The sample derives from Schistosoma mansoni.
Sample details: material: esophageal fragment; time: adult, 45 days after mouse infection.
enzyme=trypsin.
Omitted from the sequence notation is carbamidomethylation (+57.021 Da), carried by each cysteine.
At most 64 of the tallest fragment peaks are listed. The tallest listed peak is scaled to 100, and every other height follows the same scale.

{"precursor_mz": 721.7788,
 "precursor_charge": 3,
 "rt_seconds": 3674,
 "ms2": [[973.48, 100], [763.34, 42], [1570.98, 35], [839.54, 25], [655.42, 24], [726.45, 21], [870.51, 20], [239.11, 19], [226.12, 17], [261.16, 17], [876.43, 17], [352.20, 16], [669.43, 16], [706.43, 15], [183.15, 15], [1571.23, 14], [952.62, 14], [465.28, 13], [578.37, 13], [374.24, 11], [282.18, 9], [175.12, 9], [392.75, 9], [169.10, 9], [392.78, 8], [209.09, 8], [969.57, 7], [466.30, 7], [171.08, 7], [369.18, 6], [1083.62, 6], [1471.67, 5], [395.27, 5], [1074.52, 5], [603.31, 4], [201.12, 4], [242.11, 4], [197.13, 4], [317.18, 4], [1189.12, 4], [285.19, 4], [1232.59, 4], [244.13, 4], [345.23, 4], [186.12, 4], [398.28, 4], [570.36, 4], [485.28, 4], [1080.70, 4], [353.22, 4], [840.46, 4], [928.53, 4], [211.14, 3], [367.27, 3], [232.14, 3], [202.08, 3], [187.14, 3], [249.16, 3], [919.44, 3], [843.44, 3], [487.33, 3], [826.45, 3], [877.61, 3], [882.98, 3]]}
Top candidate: KGVLTAVSNVNKIIAPALINK, probability 0.99
PTMs: none
Precursor mass error: -0.2 ppm
Cleavages seen: 15 of 20
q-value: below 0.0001
Order not fixed by the main ion series: K1-G2, T5-A6, S8-N9, P16-A17, N20-K21
Ions assigned: y(2) = 261.16 | y(3) = 374.24 | y(4) = 487.33 | y(6) = 655.42 | y(7) = 726.45 | y(8) = 839.54 | y(9) = 952.62 | y(10) = 1080.70 | b(2) = 186.12 | b(3) = 285.19 | b(4) = 398.28 | b(6) = 570.36 | b(7) = 669.43 | b(9) = 870.51 | b(10) = 969.57 | b(10)++ = 485.28 | b(11) = 1083.62 | y(2)-NH3 = 244.13 | b(2)-NH3 = 169.10 | internal IAP = 282.18 | internal IAPA = 353.22 | internal IIAP = 395.27
Apparently also in the isolation window: THLLLQLDGTTPICEEIGR (3+), giving y(1) = 175.12 | y(2) = 232.14 | b(2) = 239.11 | y(3) = 345.23 | b(3) = 352.20 | b(4) = 465.28 | b(5) = 578.37 | y(5) = 603.31 | b(6) = 706.43 | y(6) = 763.34 | y(7) = 876.43 | y(8) = 973.48 | y(11) = 1232.59